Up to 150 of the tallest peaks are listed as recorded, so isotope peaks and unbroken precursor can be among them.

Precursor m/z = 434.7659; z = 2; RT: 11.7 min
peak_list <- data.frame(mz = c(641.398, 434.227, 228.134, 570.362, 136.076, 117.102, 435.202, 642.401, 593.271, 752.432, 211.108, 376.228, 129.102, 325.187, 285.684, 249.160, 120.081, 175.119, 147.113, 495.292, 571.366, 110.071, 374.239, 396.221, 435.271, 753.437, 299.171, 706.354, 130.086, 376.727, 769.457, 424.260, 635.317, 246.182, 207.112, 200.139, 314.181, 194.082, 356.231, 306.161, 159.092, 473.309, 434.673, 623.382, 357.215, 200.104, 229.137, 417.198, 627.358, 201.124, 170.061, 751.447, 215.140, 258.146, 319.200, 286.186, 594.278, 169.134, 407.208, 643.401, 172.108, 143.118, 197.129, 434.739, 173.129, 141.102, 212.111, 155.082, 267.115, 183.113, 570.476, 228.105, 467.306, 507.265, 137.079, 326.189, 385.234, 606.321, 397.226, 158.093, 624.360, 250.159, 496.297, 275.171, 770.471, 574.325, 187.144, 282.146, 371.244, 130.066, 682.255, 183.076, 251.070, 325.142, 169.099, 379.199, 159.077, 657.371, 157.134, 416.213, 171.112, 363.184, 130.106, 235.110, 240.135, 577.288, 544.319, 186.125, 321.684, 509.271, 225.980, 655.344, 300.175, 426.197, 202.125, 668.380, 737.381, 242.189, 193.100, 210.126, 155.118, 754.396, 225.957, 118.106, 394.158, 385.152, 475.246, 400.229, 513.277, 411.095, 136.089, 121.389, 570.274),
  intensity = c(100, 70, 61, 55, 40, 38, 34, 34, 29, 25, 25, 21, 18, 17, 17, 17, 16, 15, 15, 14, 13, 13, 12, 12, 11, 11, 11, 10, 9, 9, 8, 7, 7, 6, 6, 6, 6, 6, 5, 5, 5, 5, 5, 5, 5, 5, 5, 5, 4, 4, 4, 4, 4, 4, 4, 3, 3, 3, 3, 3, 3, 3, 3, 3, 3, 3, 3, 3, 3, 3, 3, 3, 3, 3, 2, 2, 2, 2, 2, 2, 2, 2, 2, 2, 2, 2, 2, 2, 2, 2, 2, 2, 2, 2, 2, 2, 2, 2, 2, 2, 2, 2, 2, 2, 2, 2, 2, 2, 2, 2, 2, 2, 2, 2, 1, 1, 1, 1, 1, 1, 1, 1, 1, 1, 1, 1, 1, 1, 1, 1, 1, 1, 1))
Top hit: VQAPVQVK (prob. 99%)
PTMs: none
Formula: C39H69N11O11
Theoretical neutral mass: 867.5178 Da
Matched intensity: 51%
Source protein: Uncharacterized protein (SMAX5B_015758, A0A2U9D0Y8)
Protein's organism: Scophthalmus maximus
Interpreted peaks: 129.102 -> y1-H2O; 130.086 -> y1-NH3; 130.106 -> y1-H2O isotope; 141.102 -> int(AP-CO); 147.113 -> y1; 169.099 -> int(AP); 169.134 -> int(PV-CO); 172.108 -> int(QA-CO); 197.129 -> int(PV); 200.104 -> int(QA); 200.139 -> a2; 210.126 -> b2-H2O; 211.108 -> b2-NH3; 212.111 -> b2-NH3 isotope; 228.134 -> b2; 229.137 -> b2 isotope; 246.182 -> y2; 282.146 -> b3-NH3; 285.684 -> y5++; 286.186 -> y5++ isotope; 299.171 -> b3; 300.175 -> b3 isotope; 325.187 -> int(PVQ); 326.189 -> int(PVQ) isotope; 356.231 -> y3-H2O; 357.215 -> y3-NH3; 374.239 -> y3; 379.199 -> b4-NH3; 385.234 -> y7++; 396.221 -> b4; 397.226 -> b4 isotope; 473.309 -> y4; 495.292 -> b5; 496.297 -> b5 isotope; 570.362 -> y5; 571.366 -> y5 isotope; 606.321 -> b6-NH3; 641.398 -> y6; 642.401 -> y6 isotope; 643.401 -> y6 2nd isotope; 752.432 -> y7-NH3; 753.437 -> y7-NH3 isotope; 769.457 -> y7

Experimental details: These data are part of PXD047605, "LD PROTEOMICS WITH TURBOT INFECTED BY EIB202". The sample is from Scophthalmus maximus. Conditions of this sample: material: liver lipid droplets; time: 48 hours post-injection; treatment: PBS injection (control). Protease: trypsin. Instrument used: Q Exactive HF. Fragmentation used: HCD.